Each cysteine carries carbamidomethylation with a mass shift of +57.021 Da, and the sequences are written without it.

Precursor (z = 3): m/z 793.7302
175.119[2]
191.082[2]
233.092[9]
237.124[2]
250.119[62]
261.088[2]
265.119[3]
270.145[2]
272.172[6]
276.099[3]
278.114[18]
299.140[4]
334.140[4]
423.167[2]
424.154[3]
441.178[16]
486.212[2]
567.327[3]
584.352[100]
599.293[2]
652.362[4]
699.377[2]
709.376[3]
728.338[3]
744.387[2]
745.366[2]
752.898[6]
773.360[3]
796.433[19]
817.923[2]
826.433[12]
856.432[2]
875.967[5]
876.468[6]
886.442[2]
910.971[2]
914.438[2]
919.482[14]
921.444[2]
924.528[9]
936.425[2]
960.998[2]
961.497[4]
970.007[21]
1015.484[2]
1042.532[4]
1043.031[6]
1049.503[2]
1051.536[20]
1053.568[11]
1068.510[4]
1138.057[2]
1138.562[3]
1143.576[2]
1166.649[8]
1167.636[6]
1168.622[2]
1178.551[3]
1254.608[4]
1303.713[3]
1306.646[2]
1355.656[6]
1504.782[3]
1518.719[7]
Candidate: NYYTSVFSNHLEKPDPSKPR
P(correct): 99%
Formula: C107H159N29O33
Calculated monoisotopic mass: 2378.1655 Da
Mass error: +1.4 ppm
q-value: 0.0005
Explained peaks: y(1) at 175.119, int(YT-CO) at 237.124, a(2) at 250.119, b(2)-NH3 at 261.088, int(YT) at 265.119, y(2) at 272.172, b(2) at 278.114, b(3)-H2O at 423.167, b(3)-NH3 at 424.154, b(3) at 441.178, int(FSNH) at 486.212, y(5)-NH3 at 567.327, y(5) at 584.352, y(11)++ at 652.362, y(6) at 699.377, y(12)++ at 709.376, y(13)-NH3++ at 744.387, y(13)++ at 752.898, y(7) at 796.433, y(14)-NH3++ at 817.923, y(14)++ at 826.433, y(15)++ at 875.967, y(15)++ iso1 at 876.468, y(16)-NH3++ at 910.971, y(16)++ at 919.482, y(8) at 924.528, y(17)-H2O++ at 960.998, y(17)-NH3++ at 961.497, y(17)++ at 970.007, y(18)-H2O++ at 1042.532, y(18)-NH3++ at 1043.031, y(18)++ at 1051.536, y(9) at 1053.568, y(10) at 1166.649, y(11) at 1303.713, y(13) at 1504.782

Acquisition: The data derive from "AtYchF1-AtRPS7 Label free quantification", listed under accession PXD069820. In terms of species, the sample is from Arabidopsis thaliana. Sample details: material: whole seedlings; time: 11 days old. The digest was prepared with trypsin. Instrument and fragmentation method: Orbitrap Fusion Lumos, HCD.